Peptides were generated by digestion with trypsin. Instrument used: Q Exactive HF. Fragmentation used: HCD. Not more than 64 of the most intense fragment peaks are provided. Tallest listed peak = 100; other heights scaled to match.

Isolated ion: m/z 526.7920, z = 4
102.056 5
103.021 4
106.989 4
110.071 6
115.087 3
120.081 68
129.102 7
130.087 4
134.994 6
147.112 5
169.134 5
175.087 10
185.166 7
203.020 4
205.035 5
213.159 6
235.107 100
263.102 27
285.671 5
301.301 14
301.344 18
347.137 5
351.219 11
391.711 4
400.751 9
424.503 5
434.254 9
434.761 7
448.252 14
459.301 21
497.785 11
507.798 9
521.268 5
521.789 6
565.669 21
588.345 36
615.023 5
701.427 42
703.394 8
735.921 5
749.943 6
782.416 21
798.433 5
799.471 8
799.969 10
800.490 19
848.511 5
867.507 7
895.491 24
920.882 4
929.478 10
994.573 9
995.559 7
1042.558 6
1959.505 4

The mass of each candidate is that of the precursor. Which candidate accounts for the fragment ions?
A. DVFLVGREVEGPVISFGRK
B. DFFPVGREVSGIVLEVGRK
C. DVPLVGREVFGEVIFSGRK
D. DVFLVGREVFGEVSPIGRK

DFFPVGREVSGIVLEVGRK, listed as B.

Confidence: almost certain
Interpreted peaks: 102.056 [Imm-E]; 120.081 [Imm-F]; 129.102 [y1-18]; 130.087 [y1-17]; 147.112 [y1]; 185.166 [internal-IV-28]; 213.159 [internal-IV]; 235.107 [a2]; 263.102 [b2]; 285.671 [y5-18(2+)]; 351.219 [y6(2+)]; 400.751 [y7(2+)]; 424.503 [y16(4+)]; 459.301 [y4]; 565.669 [y16(3+)]; 588.345 [y5]; 701.427 [y6]; 749.943 [y14(2+)]; 799.471 [y15(2+)]; 799.969 [y15(2+) isotope]; 800.490 [y7]